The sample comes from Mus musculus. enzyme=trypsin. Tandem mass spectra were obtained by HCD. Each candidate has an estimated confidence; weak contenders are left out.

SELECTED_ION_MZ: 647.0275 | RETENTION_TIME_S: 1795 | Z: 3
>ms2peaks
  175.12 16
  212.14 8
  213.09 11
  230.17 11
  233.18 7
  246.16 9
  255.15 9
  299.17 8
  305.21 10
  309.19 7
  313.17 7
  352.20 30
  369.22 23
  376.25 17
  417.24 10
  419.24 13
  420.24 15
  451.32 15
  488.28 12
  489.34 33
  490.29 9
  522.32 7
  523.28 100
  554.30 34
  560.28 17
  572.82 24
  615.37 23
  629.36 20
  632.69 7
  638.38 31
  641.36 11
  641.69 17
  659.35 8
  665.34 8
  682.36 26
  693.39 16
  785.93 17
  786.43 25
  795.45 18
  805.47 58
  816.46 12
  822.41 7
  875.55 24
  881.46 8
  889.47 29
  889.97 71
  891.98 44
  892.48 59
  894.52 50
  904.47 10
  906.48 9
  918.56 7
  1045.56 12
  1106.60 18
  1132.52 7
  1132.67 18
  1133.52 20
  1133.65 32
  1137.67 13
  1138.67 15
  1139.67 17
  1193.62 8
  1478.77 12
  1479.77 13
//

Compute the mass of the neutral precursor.
Multiplying (m/z − 1.00728) by 3 gives a neutral mass of 1938.061 Da.

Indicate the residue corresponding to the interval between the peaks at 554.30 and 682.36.
The separation is 128.06, consistent with glutamine (Q) at residue mass 128.06.

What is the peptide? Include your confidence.
(tmtpro)-RPSTSPDVLQGQPPR (confidence 99%)

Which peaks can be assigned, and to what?
523.28 -> b7 2+; 894.52 -> y8; 554.30 -> y5; 352.20 -> y3-NH3; 682.36 -> y6; 786.43 -> b12 2+ isotope; 572.82 -> b8 2+; 369.22 -> y3; 629.36 -> b9 2+; 795.45 -> y7; 1106.60 -> y10; 785.93 -> b12 2+; 641.69 -> precursor-NH3 3+ isotope; 693.39 -> b10 2+; 175.12 -> y1; 1479.77 -> y14 isotope; 1478.77 -> y14; 816.46 -> b5-NH3; 1045.56 -> b7; 641.36 -> precursor-NH3 3+; 417.24 -> b5 2+; 305.21 -> cleaved tag; 255.15 -> y2-NH3; 665.34 -> y6-NH3; 1193.62 -> y11

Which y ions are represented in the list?
y1, y3, y5, y6, y7, y8, y10, y11 and y14.